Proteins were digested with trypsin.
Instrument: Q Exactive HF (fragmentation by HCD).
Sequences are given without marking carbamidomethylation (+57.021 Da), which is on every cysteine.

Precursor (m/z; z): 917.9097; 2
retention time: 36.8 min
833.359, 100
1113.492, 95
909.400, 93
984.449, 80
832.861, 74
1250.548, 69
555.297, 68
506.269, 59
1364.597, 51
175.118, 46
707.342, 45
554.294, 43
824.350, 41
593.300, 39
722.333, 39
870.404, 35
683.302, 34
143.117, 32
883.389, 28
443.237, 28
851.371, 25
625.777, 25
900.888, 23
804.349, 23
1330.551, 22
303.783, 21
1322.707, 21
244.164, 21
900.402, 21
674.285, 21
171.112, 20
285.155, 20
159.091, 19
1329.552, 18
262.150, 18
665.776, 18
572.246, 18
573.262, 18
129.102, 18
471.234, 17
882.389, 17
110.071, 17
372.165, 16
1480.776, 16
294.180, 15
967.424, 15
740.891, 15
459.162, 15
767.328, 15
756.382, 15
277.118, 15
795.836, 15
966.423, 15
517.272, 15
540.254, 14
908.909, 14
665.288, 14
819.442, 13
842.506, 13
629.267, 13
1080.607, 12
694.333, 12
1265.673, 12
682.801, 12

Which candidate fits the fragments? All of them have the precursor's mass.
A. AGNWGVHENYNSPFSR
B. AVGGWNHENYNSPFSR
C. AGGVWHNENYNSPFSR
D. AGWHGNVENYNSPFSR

Choice B, AVGGWNHENYNSPFSR.

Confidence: almost certain, 99%
Peak assignments: y1 +R 175.118; y2 +S 262.150; y4 +PF 506.269; y5 +S 593.300; y6 +N 707.342; y7 +Y 870.404; y8 +N 984.449; y9 +E 1113.492; y10 +H 1250.548; y10^2+ 625.777; y11 +N 1364.597; y11^2+ 682.801; y13^2+ +GW 804.349; y14^2+ +G 832.861; y15^2+ +V 882.389; b2 +AV 171.112; b4 +GG 285.155; b5 +W 471.234; b7 +NH 722.333; b8 +E 851.371; b12 1329.552; b12^2+ 665.288; y8-17 967.424; y11-17^2+ 674.285; y12-17^2+ 767.328; y13-17^2+ 795.836; y14-17^2+ 824.350; b8-18 833.359; a2 143.117; a5 443.237; parent-18^2+ 908.909; parent-17^2+ 909.400; H immonium 110.071; W immonium 159.091; b12 M+1 1330.551